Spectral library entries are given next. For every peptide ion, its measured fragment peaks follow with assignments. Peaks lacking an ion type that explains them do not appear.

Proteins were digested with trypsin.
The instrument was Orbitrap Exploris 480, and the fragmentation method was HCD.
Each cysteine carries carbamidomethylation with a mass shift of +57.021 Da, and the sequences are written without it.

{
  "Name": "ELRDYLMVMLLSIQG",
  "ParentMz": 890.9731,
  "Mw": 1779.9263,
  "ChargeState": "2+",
  "productMz": [173.129,186.088,187.072,201.123,204.098,217.137,231.116,242.150,245.132,296.197,314.208,317.182,329.182,461.229,510.762,576.284,632.828,790.410,921.449,992.522,1020.518,1123.559,1151.558,1236.644,1264.643,1349.735,1377.729,1436.772,1446.752,1464.761,1549.851,1577.855],
  "rel": [25,54,48,20,57,10,5,16,11,24,5,9,12,14,43,18,5,16,54,17,89,11,100,21,47,18,23,11,41,24,24,11],
  "ann": ["internal-LS-CO","y2-H2O","y2-NH3","internal-LS","y2","internal-LM-CO","internal-MV","internal-IQ","internal-LM","internal-LLS-H2O","internal-LLS","y3","internal-SIQ","b7++","b8++","b9++","b10++","b6","b7","a8","b8","a9","b9","a10","b10","a11","b11","a12","b12-H2O","b12","a13","b13"]
}
Match probability: 99%

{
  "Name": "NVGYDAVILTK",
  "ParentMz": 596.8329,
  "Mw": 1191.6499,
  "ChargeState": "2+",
  "productMz": [129.102,136.076,147.113,185.165,186.124,213.160,214.119,248.160,361.244,407.157,474.330,644.438,759.459,979.542],
  "rel": [10,14,15,11,100,6,26,8,11,8,9,5,8,35],
  "ann": ["y1-H2O","imm Y","y1","internal-VI-CO","a2","internal-VI","b2","y2","y3","internal-GYDA","y4","y6","y7","y9"]
}
Match probability: 99%